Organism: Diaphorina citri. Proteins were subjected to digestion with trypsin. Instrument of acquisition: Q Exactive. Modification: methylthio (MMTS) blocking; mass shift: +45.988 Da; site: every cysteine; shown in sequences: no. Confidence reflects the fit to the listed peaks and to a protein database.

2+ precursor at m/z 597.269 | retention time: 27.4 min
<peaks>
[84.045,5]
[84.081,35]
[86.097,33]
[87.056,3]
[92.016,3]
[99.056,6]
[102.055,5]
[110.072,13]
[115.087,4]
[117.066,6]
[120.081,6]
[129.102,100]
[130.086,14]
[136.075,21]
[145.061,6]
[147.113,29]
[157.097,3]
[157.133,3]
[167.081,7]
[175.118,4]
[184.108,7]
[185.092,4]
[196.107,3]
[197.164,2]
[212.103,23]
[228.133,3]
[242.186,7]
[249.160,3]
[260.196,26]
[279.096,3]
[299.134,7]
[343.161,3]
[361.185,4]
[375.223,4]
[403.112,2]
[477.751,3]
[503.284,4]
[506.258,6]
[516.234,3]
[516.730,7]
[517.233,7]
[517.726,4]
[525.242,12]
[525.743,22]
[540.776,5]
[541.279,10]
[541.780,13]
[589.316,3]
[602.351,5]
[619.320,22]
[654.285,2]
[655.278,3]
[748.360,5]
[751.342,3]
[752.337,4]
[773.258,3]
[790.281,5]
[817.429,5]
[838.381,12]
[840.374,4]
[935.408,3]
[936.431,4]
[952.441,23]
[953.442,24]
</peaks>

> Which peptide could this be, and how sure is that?
GSPNSCVQDIK
Confidence: 99%

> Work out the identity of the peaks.
147.11 y1; 260.20 y2; 375.22 y3; 503.28 y4; 602.35 y5; 751.34 y6; 838.38 y7; 525.24 y9^2; 145.06 b2; 129.10 y1-H2O; 130.09 y1-NH3; 242.19 y2-H2O; 935.41 y8-NH3; 516.23 y9-H2O^2; 516.73 y9-NH3^2; 117.07 a2; 299.13 int. SPN; 343.16 int. VQD; 84.05 immonium Q-NH3; 84.08 immonium K-NH3; 86.10 immonium L/I; 87.06 immonium N; 517.23 y9-NH3^2 isotope

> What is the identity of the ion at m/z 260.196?
m/z 260.196 is labelled y2, which refers to the last 2 residues (IK), charge 1+.

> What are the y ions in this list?
y1, y2, y3, y4, y5, y6, y7 and y9.